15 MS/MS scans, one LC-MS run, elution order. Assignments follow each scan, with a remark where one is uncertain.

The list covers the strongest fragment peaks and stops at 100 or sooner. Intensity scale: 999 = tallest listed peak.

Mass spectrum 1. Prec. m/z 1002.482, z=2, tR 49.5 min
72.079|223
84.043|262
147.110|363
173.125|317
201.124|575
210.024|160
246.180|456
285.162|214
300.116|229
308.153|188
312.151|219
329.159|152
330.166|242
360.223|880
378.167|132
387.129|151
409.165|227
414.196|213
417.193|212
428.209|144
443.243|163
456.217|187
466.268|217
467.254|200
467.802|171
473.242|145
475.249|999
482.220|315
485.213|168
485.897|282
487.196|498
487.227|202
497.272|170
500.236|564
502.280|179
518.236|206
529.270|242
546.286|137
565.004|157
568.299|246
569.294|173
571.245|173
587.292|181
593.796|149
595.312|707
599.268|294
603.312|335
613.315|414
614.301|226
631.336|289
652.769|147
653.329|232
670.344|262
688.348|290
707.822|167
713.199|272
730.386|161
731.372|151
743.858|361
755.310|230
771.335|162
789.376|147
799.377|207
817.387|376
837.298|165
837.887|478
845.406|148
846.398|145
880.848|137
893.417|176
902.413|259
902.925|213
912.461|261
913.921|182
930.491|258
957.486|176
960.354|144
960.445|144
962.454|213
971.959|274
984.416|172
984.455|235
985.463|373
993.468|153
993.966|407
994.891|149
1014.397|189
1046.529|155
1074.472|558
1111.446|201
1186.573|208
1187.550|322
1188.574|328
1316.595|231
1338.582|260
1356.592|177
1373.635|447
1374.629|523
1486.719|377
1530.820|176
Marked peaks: 147.110 = y1, 246.180 = y2, 360.223 = y3, 475.249 = y4, 546.286 = y5, 603.312 = y6, 731.372 = y7, 846.398 = y8, 960.445 = y9, 1074.472 = y10, 1187.550 = y11, 1316.595 = y12, 1373.635 = y13, 1486.719 = y14, 743.858 = y14++, 837.887 = y16++, 902.413 = y17++, 201.124 = b2, 330.166 = b3, 417.193 = b4, 518.236 = b5, 631.336 = b6, 688.348 = b7, 817.387 = b8, 930.491 = b9, 529.270 = y5-NH3, 1356.592 = y13-NH3, 893.417 = y17-H2O++, 312.151 = b3-H2O, 500.236 = b5-H2O, 613.315 = b6-H2O, 670.344 = b7-H2O, 799.377 = b8-H2O, 912.461 = b9-H2O, 993.468 = p-H2O++, 993.966 = p-NH3++, 414.196 = int. GELN, 72.079 = Imm-V, 84.043 = Imm-E-H2O, 1374.629 = y13 iso1
Candidates, best first: {"TVESTLGELNNDQGAN[Deamidated]NVK": "85%", "TVESTLGELNNDQGANN[Deamidated]VK": "15%"}
These differ only in where the modification sits.

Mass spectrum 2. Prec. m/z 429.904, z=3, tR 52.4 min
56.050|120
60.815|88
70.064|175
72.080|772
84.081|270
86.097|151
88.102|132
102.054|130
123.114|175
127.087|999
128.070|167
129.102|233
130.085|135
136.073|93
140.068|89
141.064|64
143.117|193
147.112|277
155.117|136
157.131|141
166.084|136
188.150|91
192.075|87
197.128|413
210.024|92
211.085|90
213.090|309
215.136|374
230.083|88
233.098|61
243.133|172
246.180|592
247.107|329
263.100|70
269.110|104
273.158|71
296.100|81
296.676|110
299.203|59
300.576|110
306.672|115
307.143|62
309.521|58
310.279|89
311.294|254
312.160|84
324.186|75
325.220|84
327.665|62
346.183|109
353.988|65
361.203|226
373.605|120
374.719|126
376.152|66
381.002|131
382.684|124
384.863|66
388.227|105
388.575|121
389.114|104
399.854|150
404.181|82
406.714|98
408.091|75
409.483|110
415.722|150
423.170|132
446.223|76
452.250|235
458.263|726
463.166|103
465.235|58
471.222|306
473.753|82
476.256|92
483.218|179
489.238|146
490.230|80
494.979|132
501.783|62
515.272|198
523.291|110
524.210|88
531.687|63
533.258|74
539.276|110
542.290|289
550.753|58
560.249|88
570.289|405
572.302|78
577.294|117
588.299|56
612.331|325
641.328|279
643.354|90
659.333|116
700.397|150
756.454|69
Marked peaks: 147.112 = y1, 246.180 = y2, 361.203 = y3, 458.263 = y4, 700.397 = y6, 473.753 = y8++, 523.291 = y9++, 243.133 = b2, 489.238 = b4, 588.299 = b5, 659.333 = b6, 415.722 = b7++, 129.102 = y1-H2O, 130.085 = y1-NH3, 612.331 = y5-NH3, 306.672 = y5-NH3++, 465.235 = y8-NH3++, 324.186 = b3-H2O, 471.222 = b4-H2O, 570.289 = b5-H2O, 641.328 = b6-H2O, 406.714 = b7-H2O++, 102.054 = a1, 215.136 = a2, 70.064 = Imm-P, 72.080 = Imm-V, 84.081 = Imm-K-NH3, 86.097 = Imm-L/I
Candidates, best first: {"ELVM[Oxidation]VAK[Carbamyl]PDVK": "90%"}

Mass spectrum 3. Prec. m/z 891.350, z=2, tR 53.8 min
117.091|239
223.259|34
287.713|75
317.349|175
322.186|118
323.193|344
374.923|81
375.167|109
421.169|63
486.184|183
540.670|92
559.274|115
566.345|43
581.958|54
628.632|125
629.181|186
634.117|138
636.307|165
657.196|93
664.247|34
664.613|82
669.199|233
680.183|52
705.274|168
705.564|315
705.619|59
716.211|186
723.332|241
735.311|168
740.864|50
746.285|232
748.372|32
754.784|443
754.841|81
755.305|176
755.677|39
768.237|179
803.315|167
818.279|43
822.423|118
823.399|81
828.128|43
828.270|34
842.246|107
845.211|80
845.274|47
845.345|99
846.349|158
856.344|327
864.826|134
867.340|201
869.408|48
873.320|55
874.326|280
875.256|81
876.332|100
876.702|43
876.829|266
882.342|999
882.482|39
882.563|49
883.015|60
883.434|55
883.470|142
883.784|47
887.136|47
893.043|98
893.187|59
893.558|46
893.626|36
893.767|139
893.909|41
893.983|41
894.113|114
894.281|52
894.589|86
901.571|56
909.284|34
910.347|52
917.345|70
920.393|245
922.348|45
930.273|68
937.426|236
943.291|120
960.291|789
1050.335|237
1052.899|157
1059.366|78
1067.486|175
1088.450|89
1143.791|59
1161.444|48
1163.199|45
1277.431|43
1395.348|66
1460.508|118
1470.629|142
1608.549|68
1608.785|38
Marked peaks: -
Candidates, best first: unassigned

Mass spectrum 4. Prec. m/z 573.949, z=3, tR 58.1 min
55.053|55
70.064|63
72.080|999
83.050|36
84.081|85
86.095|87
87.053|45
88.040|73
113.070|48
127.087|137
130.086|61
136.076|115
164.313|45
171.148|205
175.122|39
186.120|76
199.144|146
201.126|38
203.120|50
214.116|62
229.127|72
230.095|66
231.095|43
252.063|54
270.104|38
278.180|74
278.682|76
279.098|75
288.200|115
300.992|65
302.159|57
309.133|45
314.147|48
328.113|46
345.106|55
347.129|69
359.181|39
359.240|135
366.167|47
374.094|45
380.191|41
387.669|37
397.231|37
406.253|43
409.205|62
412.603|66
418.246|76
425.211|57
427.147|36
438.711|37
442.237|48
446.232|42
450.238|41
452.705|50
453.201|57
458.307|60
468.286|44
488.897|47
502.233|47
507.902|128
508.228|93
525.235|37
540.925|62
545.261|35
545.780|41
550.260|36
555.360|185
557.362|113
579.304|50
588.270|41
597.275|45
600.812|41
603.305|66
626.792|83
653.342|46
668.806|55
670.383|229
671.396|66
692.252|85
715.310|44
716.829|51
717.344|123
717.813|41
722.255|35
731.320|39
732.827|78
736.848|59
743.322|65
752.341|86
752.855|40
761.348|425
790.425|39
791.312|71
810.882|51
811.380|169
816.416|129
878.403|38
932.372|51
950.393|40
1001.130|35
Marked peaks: 175.122 = y1, 288.200 = y2, 603.305 = y5, 302.159 = y5++, 717.344 = y6, 359.181 = y6++, 816.416 = y7, 626.792 = y11++, 732.827 = y13++, 488.897 = y13+++, 761.348 = y14++, 507.902 = y14+++, 810.882 = y15++, 540.925 = y15+++, 199.144 = b2, 692.252 = b7, 752.341 = y14-H2O++, 450.238 = b5-H2O, 171.148 = a2, 270.104 = int. GPD, 70.064 = Imm-P, 72.080 = Imm-V, 86.095 = Imm-L/I, 88.040 = Imm-D
Candidates, best first: {"VVGPDGEVIVNGEEIR with a potassium ion in place of a proton (+37.956 Da); the site is not settled": "90%"}

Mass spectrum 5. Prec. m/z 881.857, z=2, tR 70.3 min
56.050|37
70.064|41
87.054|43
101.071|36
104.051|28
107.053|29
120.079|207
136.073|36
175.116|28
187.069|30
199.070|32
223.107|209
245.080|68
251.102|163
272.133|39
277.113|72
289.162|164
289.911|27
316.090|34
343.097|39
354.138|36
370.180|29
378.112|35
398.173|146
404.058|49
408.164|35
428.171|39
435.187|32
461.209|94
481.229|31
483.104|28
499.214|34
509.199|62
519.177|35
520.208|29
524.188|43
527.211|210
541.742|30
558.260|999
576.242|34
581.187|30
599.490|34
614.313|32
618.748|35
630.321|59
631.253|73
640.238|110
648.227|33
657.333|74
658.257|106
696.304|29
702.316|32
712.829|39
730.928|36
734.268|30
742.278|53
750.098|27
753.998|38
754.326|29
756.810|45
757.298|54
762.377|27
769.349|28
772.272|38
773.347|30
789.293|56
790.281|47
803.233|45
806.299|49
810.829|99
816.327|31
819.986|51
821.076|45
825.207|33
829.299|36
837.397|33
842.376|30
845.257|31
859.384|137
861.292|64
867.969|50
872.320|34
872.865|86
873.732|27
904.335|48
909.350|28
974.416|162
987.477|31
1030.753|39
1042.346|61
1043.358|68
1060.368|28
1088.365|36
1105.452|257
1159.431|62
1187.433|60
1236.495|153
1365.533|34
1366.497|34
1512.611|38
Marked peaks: 175.116 = y1, 289.162 = y2, 461.209 = y4, 558.260 = y5, 657.333 = y6, 859.384 = y8, 974.416 = y9, 1105.452 = y10, 1236.495 = y11, 618.748 = y11++, 1365.533 = y12, 1512.611 = y13, 756.810 = y13++, 251.102 = b2, 398.173 = b3, 527.211 = b4, 658.257 = b5, 789.293 = b6, 904.335 = b7, 272.133 = y2-NH3, 842.376 = y8-NH3, 509.199 = b4-H2O, 640.238 = b5-H2O, 1088.365 = b9-H2O, 1187.433 = b10-H2O, 223.107 = a2, 370.180 = a3, 499.214 = a4, 872.865 = p-H2O++, 378.112 = int. MMD, 70.064 = Imm-P, 87.054 = Imm-N, 104.051 = Imm-M, 120.079 = Imm-F
Candidates, best first: {"SYFEMMDS[Formyl]SVPGDNR": "45%", "SYFEMMDSS[Formyl]VPGDNR": "45%"}
These differ only in where the modification sits.

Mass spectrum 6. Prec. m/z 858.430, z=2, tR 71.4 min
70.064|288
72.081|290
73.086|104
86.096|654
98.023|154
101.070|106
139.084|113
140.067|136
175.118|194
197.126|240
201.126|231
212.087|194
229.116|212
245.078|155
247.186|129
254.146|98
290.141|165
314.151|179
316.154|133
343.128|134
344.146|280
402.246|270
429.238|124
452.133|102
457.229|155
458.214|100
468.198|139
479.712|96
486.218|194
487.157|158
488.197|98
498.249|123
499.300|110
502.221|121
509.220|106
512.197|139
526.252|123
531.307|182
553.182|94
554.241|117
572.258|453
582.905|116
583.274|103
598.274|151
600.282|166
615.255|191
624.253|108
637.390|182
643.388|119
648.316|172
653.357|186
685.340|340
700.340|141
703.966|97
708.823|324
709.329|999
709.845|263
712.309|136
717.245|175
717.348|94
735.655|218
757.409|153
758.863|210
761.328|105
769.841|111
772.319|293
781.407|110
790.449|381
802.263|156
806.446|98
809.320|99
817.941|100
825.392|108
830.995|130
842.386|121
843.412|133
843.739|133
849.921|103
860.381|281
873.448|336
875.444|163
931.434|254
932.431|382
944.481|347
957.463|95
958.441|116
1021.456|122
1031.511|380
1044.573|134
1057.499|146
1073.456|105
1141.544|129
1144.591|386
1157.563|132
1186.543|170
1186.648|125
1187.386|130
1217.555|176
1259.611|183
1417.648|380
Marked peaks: 175.118 = y1, 402.246 = y3, 643.388 = y5, 873.448 = y7, 944.481 = y8, 1031.511 = y9, 1144.591 = y10, 1259.611 = y11, 229.116 = b2, 344.146 = b3, 457.229 = b4, 572.258 = b5, 685.340 = b6, 843.412 = b8, 958.441 = b9, 1073.456 = b10, 1186.543 = b11, 554.241 = b5-H2O, 825.392 = b8-H2O, 201.126 = a2, 316.154 = a3, 429.238 = a4, 849.921 = p-NH3++, 72.081 = Imm-V, 86.096 = Imm-L/I, 101.070 = Imm-Q
Candidates, best first: {"LDDLDLSAS[Formyl]DLQVQR": "90%"}

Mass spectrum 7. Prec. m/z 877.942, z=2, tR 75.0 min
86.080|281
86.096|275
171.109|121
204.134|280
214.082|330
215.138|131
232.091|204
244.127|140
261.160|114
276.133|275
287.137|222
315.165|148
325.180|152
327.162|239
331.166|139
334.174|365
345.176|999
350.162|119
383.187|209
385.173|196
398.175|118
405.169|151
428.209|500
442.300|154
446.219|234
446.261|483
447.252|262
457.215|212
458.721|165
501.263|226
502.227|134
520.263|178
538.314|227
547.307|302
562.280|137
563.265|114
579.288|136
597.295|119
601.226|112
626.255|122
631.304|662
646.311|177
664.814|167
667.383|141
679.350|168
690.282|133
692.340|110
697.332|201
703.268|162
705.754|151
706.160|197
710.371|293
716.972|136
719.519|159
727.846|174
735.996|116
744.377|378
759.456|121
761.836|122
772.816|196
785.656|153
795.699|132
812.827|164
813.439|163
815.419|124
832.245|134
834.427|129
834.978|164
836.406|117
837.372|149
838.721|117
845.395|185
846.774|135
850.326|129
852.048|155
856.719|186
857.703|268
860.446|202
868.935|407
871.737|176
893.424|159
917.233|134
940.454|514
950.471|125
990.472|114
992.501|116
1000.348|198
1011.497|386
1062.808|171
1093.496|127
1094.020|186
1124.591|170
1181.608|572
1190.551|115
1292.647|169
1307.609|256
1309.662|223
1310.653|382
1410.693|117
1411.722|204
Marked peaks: 204.134 = y2, 446.261 = y4, 547.307 = y5, 710.371 = y6, 940.454 = y8, 1011.497 = y9, 1124.591 = y10, 1181.608 = y11, 1309.662 = y12, 1410.693 = y13, 232.091 = b2, 345.176 = b3, 446.219 = b4, 631.304 = b6, 744.377 = b7, 815.419 = b8, 315.165 = y3-H2O, 1292.647 = y12-NH3, 214.082 = b2-H2O, 327.162 = b3-H2O, 428.209 = b4-H2O, 1190.551 = b11-H2O, 868.935 = p-H2O++, 287.137 = int. TQG, 86.096 = Imm-L/I
Candidates, best first: {"[Carbamyl]-STLTQGLATEYTLEGK": "90%"}

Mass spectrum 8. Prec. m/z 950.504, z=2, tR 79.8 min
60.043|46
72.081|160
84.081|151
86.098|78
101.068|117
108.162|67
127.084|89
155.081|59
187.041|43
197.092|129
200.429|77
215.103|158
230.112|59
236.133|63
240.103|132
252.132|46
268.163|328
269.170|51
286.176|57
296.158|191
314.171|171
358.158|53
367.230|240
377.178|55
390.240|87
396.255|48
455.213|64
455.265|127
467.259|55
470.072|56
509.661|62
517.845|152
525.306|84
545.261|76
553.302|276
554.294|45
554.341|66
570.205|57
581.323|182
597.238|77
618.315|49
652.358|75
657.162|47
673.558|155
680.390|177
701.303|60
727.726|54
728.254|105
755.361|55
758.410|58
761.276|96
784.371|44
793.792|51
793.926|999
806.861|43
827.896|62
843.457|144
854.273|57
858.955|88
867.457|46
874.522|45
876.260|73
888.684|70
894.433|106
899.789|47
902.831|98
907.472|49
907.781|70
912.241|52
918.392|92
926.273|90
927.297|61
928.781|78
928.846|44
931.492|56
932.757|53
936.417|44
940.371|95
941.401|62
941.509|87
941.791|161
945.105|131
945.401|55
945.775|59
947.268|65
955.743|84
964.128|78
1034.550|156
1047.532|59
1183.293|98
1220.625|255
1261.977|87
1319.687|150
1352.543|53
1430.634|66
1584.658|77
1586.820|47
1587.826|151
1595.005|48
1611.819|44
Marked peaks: 1220.625 = y12, 1319.687 = y13, 1586.820 = y16, 793.926 = y16++, 843.457 = y17++, 215.103 = b2, 314.171 = b3, 581.323 = b6, 680.390 = b7, 1034.550 = b11, 197.092 = b2-H2O, 296.158 = b3-H2O, 286.176 = a3, 941.509 = p-H2O++, 268.163 = int. PGI, 60.043 = Imm-S, 72.081 = Imm-V, 84.081 = Imm-K-NH3, 86.098 = Imm-L/I
Candidates, best first: {"[Delta:H(2)C(2)]-TSVPGIVGEPAETAVGYVK": "40%"}

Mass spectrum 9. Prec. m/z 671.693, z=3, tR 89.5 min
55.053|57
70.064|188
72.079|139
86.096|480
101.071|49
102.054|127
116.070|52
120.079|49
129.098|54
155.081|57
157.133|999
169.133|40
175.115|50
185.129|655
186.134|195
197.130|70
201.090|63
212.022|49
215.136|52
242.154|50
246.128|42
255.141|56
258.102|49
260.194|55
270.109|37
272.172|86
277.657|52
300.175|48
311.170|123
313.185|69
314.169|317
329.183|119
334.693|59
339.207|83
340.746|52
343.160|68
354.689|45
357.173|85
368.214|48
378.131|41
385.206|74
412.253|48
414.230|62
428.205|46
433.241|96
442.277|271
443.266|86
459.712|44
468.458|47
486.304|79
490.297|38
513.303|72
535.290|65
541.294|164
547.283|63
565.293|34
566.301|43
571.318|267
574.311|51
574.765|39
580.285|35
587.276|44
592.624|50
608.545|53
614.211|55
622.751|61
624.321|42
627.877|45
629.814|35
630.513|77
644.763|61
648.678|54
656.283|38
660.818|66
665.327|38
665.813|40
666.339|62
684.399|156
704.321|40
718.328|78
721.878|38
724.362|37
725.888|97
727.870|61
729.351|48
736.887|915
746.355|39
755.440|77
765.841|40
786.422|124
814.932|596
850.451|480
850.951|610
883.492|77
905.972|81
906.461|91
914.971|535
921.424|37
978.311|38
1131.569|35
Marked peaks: 272.172 = y2, 442.277 = y4, 571.318 = y5, 684.399 = y6, 755.440 = y7, 883.492 = y8, 574.311 = y10++, 736.887 = y13++, 786.422 = y14++, 814.932 = y15++, 850.451 = y16++, 914.971 = y17++, 185.129 = b2, 314.169 = b3, 385.206 = b4, 541.294 = b6, 255.141 = y2-NH3, 433.241 = y8-H2O++, 565.293 = y10-H2O++, 629.814 = y11-H2O++, 905.972 = y17-H2O++, 906.461 = y17-NH3++, 157.133 = a2, 513.303 = a6, 169.133 = int. VP-CO, 197.130 = int. VP, 313.185 = int. IQA, 357.173 = int. EAGV, 70.064 = Imm-P, 72.079 = Imm-V, 86.096 = Imm-L/I, 101.071 = Imm-Q, 102.054 = Imm-E, 850.951 = y16++ iso1
Candidates, best first: {"ALEAGVPVEEIQAIEAVPR, carrying a sodium ion in place of a proton (+21.982 Da) at an undetermined site": "90%"}

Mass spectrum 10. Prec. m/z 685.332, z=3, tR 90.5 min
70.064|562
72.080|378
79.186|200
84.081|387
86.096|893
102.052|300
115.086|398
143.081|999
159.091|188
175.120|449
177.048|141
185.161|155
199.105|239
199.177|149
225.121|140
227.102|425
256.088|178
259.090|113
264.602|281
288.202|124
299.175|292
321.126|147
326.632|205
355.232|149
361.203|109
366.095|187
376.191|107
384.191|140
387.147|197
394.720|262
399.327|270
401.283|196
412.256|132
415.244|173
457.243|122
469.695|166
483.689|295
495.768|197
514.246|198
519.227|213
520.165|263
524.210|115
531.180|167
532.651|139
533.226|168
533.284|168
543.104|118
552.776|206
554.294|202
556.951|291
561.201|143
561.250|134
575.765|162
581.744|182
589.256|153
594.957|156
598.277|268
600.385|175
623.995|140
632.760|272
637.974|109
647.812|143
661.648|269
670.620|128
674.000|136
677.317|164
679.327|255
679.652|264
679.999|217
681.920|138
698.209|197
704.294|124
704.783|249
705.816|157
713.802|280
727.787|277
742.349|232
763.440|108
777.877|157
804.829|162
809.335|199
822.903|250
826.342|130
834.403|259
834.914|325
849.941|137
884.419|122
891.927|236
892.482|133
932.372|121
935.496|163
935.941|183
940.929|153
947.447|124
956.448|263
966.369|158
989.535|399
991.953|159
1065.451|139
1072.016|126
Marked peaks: 175.120 = y1, 288.202 = y2, 401.283 = y3, 600.385 = y5, 763.440 = y6, 892.482 = y7, 989.535 = y8, 742.349 = y12++, 777.877 = y13++, 834.403 = y14++, 891.927 = y15++, 594.957 = y15+++, 956.448 = y16++, 991.953 = y17++, 661.648 = y17+++, 143.081 = b2, 387.147 = b4, 966.369 = b9, 1065.451 = b10, 947.447 = y16-H2O++, 115.086 = a2, 679.327 = p-H2O+++, 679.652 = p-NH3+++, 355.232 = int. QII, 589.256 = int. PEYAQ, 70.064 = Imm-P, 72.080 = Imm-V, 86.096 = Imm-L/I
Candidates, best first: {"AAEDLADIEVPEYAQIIR, carrying a calcium ion in place of two protons (+37.947 Da) at an undetermined site": "90%"}

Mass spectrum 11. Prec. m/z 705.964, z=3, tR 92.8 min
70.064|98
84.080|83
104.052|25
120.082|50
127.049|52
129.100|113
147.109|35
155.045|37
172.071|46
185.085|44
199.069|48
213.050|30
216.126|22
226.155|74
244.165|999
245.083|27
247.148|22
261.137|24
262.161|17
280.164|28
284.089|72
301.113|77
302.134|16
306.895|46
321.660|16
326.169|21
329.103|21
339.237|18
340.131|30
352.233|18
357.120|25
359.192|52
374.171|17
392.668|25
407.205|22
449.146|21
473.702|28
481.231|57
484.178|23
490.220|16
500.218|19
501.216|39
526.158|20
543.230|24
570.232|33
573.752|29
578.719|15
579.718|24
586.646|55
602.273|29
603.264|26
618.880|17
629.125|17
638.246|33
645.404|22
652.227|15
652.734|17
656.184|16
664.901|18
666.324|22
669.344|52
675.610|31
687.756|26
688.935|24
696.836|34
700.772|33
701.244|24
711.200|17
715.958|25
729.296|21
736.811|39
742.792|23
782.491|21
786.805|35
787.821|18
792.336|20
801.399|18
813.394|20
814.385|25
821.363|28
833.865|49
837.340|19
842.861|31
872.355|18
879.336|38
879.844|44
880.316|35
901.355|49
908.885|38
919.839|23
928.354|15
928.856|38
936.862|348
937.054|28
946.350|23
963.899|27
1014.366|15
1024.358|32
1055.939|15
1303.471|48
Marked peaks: 147.109 = y1, 244.165 = y2, 359.192 = y3, 813.394 = y7, 407.205 = y7++, 792.336 = y13++, 842.861 = y14++, 172.071 = b2, 301.113 = b3, 1303.471 = b11, 129.100 = y1-H2O, 226.155 = y2-H2O, 833.865 = y14-H2O++, 963.899 = y16-H2O++, 155.045 = b2-NH3, 284.089 = b3-NH3, 1024.358 = b9-NH3, 374.171 = int. FPE, 70.064 = Imm-P, 84.080 = Imm-K-NH3, 104.052 = Imm-M, 120.082 = Imm-F
Candidates, best first: {"GNEMTEVIEDFPELDDPK with a calcium ion in place of two protons (+37.947 Da); the site is not settled": "40%"}

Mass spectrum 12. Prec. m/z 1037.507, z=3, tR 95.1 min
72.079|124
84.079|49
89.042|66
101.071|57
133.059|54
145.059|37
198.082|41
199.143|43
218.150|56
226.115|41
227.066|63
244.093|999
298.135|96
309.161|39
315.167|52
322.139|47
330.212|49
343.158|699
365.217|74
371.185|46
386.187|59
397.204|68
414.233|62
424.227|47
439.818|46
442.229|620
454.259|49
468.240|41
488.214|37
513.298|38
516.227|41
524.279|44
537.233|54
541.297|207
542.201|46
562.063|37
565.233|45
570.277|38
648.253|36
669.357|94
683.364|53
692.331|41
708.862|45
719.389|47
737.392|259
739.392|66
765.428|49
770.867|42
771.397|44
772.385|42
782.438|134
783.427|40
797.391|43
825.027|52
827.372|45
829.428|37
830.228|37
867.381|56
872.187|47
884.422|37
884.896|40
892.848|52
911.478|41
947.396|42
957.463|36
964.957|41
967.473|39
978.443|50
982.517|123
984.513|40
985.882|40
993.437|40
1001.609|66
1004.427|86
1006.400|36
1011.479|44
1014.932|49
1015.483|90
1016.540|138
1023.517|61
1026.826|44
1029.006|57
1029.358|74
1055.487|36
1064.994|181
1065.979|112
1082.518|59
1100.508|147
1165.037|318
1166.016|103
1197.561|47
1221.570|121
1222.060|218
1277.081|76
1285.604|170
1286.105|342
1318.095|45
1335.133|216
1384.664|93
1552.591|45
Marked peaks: 218.150 = y2, 365.217 = y3, 737.392 = y6, 967.473 = y8, 1082.518 = y9, 1197.561 = y10, 1064.994 = y20++, 1100.508 = y21++, 1165.037 = y22++, 1221.570 = y23++, 1285.604 = y24++, 1335.133 = y25++, 1384.664 = y26++, 244.093 = b2, 343.158 = b3, 442.229 = b4, 541.297 = b5, 669.357 = b6, 782.438 = b7, 911.478 = b8, 982.517 = b9, 1277.081 = y24-NH3++, 227.066 = b2-NH3, 424.227 = b4-H2O, 524.279 = b5-NH3, 765.428 = b7-NH3, 315.167 = a3, 414.233 = a4, 513.298 = a5, 199.143 = int. VV, 72.079 = Imm-V, 101.071 = Imm-Q, 1286.105 = y24++ iso1
Candidates, best first: {"DQVVVQIEAPGLEGTVGAQDDETPQFFAK with a sodium ion in place of a proton (+21.982 Da) (unlocalised)": "90%"}

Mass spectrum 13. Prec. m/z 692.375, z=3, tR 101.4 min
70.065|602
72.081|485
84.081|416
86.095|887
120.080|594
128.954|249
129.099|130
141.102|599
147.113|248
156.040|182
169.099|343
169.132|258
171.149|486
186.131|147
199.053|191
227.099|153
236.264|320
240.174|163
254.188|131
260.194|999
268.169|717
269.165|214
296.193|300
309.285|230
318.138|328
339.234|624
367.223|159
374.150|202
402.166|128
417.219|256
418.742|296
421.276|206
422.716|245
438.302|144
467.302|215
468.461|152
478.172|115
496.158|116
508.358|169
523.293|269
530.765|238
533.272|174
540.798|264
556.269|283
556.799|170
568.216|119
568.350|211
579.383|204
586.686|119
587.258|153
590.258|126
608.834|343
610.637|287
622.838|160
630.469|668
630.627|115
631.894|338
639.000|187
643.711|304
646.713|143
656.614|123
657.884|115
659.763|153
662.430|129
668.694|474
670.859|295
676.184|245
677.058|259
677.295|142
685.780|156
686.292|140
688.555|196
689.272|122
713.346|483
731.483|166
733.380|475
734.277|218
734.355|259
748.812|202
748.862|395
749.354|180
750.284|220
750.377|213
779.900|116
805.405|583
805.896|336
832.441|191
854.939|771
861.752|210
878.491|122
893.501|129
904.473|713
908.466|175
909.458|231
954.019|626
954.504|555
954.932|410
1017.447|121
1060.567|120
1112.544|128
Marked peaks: 147.113 = y1, 260.194 = y2, 733.380 = y7, 832.441 = y8, 713.346 = y14++, 748.862 = y15++, 805.405 = y16++, 854.939 = y17++, 904.473 = y18++, 954.019 = y19++, 668.694 = y20+++, 169.099 = b2, 268.169 = b3, 579.383 = b6, 141.102 = a2, 240.174 = a3, 70.065 = Imm-P, 72.081 = Imm-V, 84.081 = Imm-K-NH3, 86.095 = Imm-L/I
Candidates, best first: {"APVVVLAEGANSLVSEAADLK + a sodium ion in place of a proton (+21.982 Da) (site open)": "90%"}

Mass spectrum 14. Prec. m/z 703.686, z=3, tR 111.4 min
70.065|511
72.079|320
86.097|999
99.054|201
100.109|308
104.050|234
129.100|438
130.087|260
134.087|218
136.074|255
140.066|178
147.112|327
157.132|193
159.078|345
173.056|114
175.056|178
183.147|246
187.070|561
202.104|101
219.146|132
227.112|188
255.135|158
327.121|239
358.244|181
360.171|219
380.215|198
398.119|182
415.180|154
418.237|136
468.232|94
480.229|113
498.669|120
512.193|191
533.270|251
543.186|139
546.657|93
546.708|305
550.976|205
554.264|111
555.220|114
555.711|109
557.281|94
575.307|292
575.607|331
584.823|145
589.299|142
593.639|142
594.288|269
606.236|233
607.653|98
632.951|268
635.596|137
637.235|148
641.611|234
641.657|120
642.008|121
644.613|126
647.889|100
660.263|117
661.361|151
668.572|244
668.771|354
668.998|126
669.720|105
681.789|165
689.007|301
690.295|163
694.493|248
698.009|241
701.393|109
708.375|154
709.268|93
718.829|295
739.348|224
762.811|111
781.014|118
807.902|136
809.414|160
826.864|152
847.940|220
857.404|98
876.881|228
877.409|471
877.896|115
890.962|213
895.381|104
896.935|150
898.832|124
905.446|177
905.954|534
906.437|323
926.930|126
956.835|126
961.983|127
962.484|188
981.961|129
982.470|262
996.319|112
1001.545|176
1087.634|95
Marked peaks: -
Candidates, best first: no reliable match

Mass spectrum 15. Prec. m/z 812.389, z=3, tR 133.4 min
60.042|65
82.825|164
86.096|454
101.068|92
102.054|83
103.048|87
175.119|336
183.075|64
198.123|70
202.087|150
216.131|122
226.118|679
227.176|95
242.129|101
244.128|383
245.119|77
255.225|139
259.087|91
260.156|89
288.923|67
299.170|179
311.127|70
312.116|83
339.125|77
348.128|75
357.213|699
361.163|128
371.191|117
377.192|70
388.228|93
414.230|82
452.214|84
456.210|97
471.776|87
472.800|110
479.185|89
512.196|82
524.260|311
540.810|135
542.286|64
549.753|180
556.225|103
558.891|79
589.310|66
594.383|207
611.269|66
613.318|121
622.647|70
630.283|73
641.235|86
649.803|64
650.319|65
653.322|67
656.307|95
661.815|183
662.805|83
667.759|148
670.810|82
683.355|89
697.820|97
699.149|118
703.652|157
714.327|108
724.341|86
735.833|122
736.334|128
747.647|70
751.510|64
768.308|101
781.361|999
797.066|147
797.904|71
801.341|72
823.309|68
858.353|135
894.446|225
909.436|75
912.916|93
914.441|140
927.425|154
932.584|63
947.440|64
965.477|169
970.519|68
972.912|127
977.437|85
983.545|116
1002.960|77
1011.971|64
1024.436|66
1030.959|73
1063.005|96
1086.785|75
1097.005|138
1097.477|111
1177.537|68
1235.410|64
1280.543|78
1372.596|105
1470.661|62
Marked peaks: 175.119 = y1, 377.192 = y3, 524.260 = y4, 724.341 = y6, 781.361 = y7, 894.446 = y8, 965.477 = y9, 947.440 = y18++, 244.128 = b2, 357.213 = b3, 414.230 = b4, 542.286 = b5, 613.318 = b6, 1470.661 = b14, 1002.960 = y19-NH3++, 1030.959 = y20-H2O++, 226.118 = b2-H2O, 103.048 = a1, 216.131 = a2, 299.170 = int. LGQ, 371.191 = int. EALG, 86.096 = Imm-L/I, 102.054 = Imm-E
Candidates, best first: {"[Carbamyl]-SLLGQAQGDVEEAEALGAEFMAR": "90%"}

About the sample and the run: Species: Haloferax mediterranei ATCC 33500. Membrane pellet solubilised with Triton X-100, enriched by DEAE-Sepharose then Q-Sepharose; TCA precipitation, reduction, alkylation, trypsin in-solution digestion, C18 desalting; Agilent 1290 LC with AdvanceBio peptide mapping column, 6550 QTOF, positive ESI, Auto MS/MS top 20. Conditions of this sample: strain: R-4 (ATCC 33500); material: membrane fraction (detergent micelles); genotype: wild type; treatment: anaerobic with 50 mM nitrate (denitrifying); time: 6 days anaerobic incubation; medium: 20% salt water with 0.5% yeast extract; extract: Triton X-100 solubilised membrane proteins; method: reversed-phase peptide LC, positive ESI QTOF, Auto MS/MS. Protease: trypsin. Dissociation method: CID.